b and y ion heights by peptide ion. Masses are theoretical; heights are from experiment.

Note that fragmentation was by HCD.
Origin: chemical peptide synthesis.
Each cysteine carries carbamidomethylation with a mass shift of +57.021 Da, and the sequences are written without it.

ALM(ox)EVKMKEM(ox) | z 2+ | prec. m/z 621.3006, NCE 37
mz = 166.053 abundance = 91.2 assignment = y1
mz = 185.128 abundance = 100.0 assignment = b2
mz = 295.096 abundance = 18.3 assignment = y2
mz = 332.164 abundance = 20.9 assignment = b3
mz = 341.667 abundance = 4.6 assignment = y5 2+
mz = 423.191 abundance = 47.9 assignment = y3
mz = 461.206 abundance = 16.7 assignment = b4
mz = 529.240 abundance = 30.9 assignment = y8 2+
mz = 554.231 abundance = 42.9 assignment = y4
mz = 585.782 abundance = 7.9 assignment = y9 2+
mz = 682.326 abundance = 54.2 assignment = y5
mz = 781.395 abundance = 36.7 assignment = y6
mz = 910.437 abundance = 26.0 assignment = y7
mz = 1057.473 abundance = 14.4 assignment = y8

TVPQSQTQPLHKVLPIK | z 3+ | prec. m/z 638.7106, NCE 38
mz = 147.113 abundance = 71.2 assignment = y1
mz = 201.123 abundance = 38.4 assignment = b2
mz = 260.197 abundance = 12.1 assignment = y2
mz = 357.250 abundance = 100.0 assignment = y3
mz = 417.782 abundance = 13.3 assignment = y7 2+
mz = 470.334 abundance = 27.0 assignment = y4
mz = 522.850 abundance = 18.6 assignment = y9 2+
mz = 569.402 abundance = 13.7 assignment = y5
mz = 697.497 abundance = 18.7 assignment = y6
mz = 744.948 abundance = 22.5 assignment = y13 2+
mz = 834.556 abundance = 27.2 assignment = y7
mz = 857.504 abundance = 11.5 assignment = y15 2+
mz = 1044.693 abundance = 55.3 assignment = y9
mz = 1488.890 abundance = 4.6 assignment = y13

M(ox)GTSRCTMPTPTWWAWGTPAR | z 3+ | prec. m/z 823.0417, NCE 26
mz = 175.119 abundance = 8.5 assignment = y1
mz = 343.209 abundance = 15.6 assignment = y3
mz = 444.257 abundance = 8.6 assignment = y4
mz = 471.186 abundance = 13.6 assignment = b8 2+
mz = 501.278 abundance = 46.1 assignment = y5
mz = 570.236 abundance = 29.6 assignment = b10 2+
mz = 664.830 abundance = 17.9 assignment = y11 2+
mz = 669.286 abundance = 10.0 assignment = b12 2+
mz = 687.357 abundance = 68.8 assignment = y6
mz = 758.394 abundance = 58.3 assignment = y7
mz = 762.326 abundance = 10.6 assignment = b13 2+
mz = 763.881 abundance = 4.5 assignment = y13 2+
mz = 855.365 abundance = 4.4 assignment = b14 2+
mz = 890.884 abundance = 8.2 assignment = b15 2+
mz = 941.364 abundance = 46.3 assignment = b8
mz = 944.474 abundance = 45.6 assignment = y8
mz = 1130.553 abundance = 20.8 assignment = y9
mz = 1139.464 abundance = 29.8 assignment = b10
mz = 1231.601 abundance = 5.7 assignment = y10
mz = 1328.653 abundance = 100.0 assignment = y11
mz = 1337.565 abundance = 6.8 assignment = b12
mz = 1523.644 abundance = 5.6 assignment = b13
mz = 1526.754 abundance = 5.8 assignment = y13

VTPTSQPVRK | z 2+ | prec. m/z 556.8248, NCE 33
mz = 147.113 abundance = 7.9 assignment = y1
mz = 201.123 abundance = 13.9 assignment = b2
mz = 408.240 abundance = 4.1 assignment = y7 2+
mz = 456.767 abundance = 100.0 assignment = y8 2+
mz = 499.335 abundance = 17.2 assignment = y4
mz = 507.291 abundance = 10.7 assignment = y9 2+
mz = 627.394 abundance = 5.1 assignment = y5
mz = 714.426 abundance = 19.8 assignment = y6
mz = 815.473 abundance = 13.7 assignment = y7
mz = 912.526 abundance = 49.5 assignment = y8

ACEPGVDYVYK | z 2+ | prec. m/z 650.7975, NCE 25
mz = 147.113 abundance = 2.6 assignment = y1
mz = 232.075 abundance = 52.8 assignment = b2
mz = 310.176 abundance = 5.5 assignment = y2
mz = 361.118 abundance = 35.7 assignment = b3
mz = 409.245 abundance = 2.2 assignment = y3
mz = 422.216 abundance = 0.5 assignment = y7 2+
mz = 458.170 abundance = 0.7 assignment = b4
mz = 470.742 abundance = 14.8 assignment = y8 2+
mz = 515.192 abundance = 0.5 assignment = b5
mz = 535.264 abundance = 1.9 assignment = y9 2+
mz = 572.308 abundance = 4.9 assignment = y4
mz = 614.260 abundance = 1.9 assignment = b6
mz = 615.279 abundance = 4.2 assignment = y10 2+
mz = 687.335 abundance = 8.6 assignment = y5
mz = 729.287 abundance = 0.4 assignment = b7
mz = 786.403 abundance = 1.2 assignment = y6
mz = 843.425 abundance = 6.1 assignment = y7
mz = 892.351 abundance = 0.4 assignment = b8
mz = 940.477 abundance = 100.0 assignment = y8
mz = 991.419 abundance = 1.0 assignment = b9
mz = 1069.520 abundance = 23.8 assignment = y9
mz = 1154.482 abundance = 0.4 assignment = b10
mz = 1229.551 abundance = 0.1 assignment = y10